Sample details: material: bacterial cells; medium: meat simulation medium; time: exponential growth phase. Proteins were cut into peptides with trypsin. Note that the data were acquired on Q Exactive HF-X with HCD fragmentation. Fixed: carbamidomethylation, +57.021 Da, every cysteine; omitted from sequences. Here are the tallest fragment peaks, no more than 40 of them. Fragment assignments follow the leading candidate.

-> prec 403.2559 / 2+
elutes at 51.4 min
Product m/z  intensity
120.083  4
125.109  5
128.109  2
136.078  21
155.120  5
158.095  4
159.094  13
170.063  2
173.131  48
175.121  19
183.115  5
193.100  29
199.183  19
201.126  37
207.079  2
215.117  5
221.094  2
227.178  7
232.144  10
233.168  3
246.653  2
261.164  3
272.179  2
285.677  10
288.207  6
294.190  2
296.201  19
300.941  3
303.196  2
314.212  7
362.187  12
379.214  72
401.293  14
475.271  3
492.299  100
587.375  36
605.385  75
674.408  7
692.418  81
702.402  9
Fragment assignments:
y1 +R: 175.121
y2 +G: 232.144
y3 +F: 379.214
y4 +I: 492.299
y4 2+: 246.653
y5 +I: 605.385
y5 2+: 303.196
y6 +S: 692.418
b2 +LS: 201.126
b3 +I: 314.212
y1-NH3: 158.095
y2-NH3: 215.117
y3-NH3: 362.187
y4-NH3: 475.271
y6-H2O: 674.408
b2-H2O: 183.115
b3-H2O: 296.201
a2: 173.131
internal II-CO: 199.183
internal II: 227.178
internal IF-CO: 233.168
internal IF: 261.164
Imm-F: 120.083
Proposed peptides:
1. LSIIFGR | 0.99
Mods: none
Elemental formula: C38H64N10O9
Backbone bonds with an ion: 6 of 6
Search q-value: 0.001
Source protein: DEAD-box ATP-dependent RNA helicase CshA (cshA, A0A2X0QDV6)
Species: Brochothrix thermosphacta
Precursor neutral mass: 804.497 Da
Residues whose order the peaks leave open: none